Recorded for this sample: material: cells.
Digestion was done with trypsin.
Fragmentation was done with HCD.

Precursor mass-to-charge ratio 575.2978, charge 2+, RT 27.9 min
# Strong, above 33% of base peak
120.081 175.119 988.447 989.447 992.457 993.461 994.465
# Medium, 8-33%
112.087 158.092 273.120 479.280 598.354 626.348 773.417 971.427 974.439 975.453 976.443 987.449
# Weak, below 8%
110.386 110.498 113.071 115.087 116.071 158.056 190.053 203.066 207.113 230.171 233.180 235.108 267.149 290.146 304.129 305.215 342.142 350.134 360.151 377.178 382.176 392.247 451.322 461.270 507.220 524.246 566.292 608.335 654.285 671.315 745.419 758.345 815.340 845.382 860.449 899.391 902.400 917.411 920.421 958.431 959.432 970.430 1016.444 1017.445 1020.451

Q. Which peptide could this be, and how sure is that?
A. [+304.2071]-SSFFSDR
Probability correct: 99%

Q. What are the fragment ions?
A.
112.087 Imm-R-NH3
120.081 Imm-F
158.092 y1-NH3
175.119 y1
273.120 y2-NH3
290.146 y2
305.215 intact tag
350.134 internal FSD
360.151 y3-NH3
377.178 y3
382.176 internal SFF
392.247 b1
461.270 b2-H2O
479.280 b2
507.220 y4-NH3
524.246 y4
566.292 precursor-H2O++
598.354 a3
608.335 b3-H2O
626.348 b3
654.285 y5-NH3
671.315 y5
745.419 a4
758.345 y6
773.417 b4
860.449 b5

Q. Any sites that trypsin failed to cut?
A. Missed sites: 0.

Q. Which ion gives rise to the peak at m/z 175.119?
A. Peak at m/z 175.119, assigned y1: the last residue (R), charge 1+.

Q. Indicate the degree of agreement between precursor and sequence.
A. The calculated value is m/z 575.2966, and the resulting error is +2.1 ppm.

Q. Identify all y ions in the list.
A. y1, y2, y3, y4, y5 and y6.